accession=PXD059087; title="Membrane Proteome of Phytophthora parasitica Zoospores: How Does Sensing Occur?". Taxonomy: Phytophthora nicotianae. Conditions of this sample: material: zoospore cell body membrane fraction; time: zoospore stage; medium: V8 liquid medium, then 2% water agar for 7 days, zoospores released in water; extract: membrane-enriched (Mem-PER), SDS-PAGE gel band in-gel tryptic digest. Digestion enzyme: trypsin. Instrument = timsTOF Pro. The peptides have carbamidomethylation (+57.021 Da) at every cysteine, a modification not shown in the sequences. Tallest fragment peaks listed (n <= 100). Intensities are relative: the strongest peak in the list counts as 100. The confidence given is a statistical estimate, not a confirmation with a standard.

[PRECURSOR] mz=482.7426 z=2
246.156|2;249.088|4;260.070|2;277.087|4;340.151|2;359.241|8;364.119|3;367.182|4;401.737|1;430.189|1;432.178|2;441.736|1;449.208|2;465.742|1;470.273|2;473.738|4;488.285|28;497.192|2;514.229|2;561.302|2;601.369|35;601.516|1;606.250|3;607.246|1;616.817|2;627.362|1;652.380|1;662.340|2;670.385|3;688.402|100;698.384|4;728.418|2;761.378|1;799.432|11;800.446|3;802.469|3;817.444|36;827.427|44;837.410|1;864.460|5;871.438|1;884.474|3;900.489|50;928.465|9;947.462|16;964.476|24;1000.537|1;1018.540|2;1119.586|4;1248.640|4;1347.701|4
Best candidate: M(+15.99)ESIELAR (0.99)
PTMs: oxidation on M1; Monoisotopic mass: 963.4695 Da; Bond coverage: 6 of 7; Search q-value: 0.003; Precursor neutral mass: 963.471 Da
Identified fragments: y_2 (246.156) | a_2 (249.088) | b_2 (277.087) | y_3 (359.241) | b_3 (364.119) | y_4-H2O (470.273) | parent-H2O²⁺ (473.738) | y_4 (488.285) | y_5 (601.369) | b_5 (606.250) | y_6-H2O (670.385) | y_6 (688.402) | y_7-H2O (799.432) | y_7 (817.444) | parent (964.476)